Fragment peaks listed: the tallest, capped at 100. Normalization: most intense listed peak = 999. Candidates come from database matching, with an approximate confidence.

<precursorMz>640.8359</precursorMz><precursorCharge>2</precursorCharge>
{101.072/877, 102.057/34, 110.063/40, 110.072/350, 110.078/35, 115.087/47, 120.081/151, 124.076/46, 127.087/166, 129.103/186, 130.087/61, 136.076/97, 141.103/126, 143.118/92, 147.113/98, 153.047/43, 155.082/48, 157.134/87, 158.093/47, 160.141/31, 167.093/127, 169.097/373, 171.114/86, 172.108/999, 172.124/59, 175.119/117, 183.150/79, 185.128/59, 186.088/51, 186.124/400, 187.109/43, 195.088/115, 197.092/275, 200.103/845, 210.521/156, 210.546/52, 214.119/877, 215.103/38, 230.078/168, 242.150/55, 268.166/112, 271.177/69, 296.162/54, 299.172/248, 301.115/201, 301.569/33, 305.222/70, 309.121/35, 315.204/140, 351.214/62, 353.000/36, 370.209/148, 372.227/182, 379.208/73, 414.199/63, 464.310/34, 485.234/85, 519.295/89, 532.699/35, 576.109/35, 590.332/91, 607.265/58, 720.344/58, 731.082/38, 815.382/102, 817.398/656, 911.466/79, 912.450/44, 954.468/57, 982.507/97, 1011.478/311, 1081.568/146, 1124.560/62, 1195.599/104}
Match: [+57.0215]-AAVAASYAFGPAK (likely)
Neutral mass: 1279.657 Da
Identified fragments: 101.072 a1; 120.081 immonium F; 129.103 y1-H2O; 130.087 y1-NH3; 136.076 immonium Y; 147.113 y1; 172.108 a2; 200.103 b2; 242.150 internal-AVA; 271.177 a3; 299.172 b3; 315.204 y3; 370.209 b4; 372.227 y4; 519.295 y5; 590.332 y6; 911.466 y9; 982.507 y10; 1081.568 y11

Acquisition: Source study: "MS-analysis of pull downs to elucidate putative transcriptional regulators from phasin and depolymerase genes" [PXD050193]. Species sampled: Cupriavidus necator H16. The peptides result from digestion with trypsin. Recorded on Q Exactive HF. Multiply charged fragments may be listed at their singly charged m/z, since the data were charge-deconvoluted.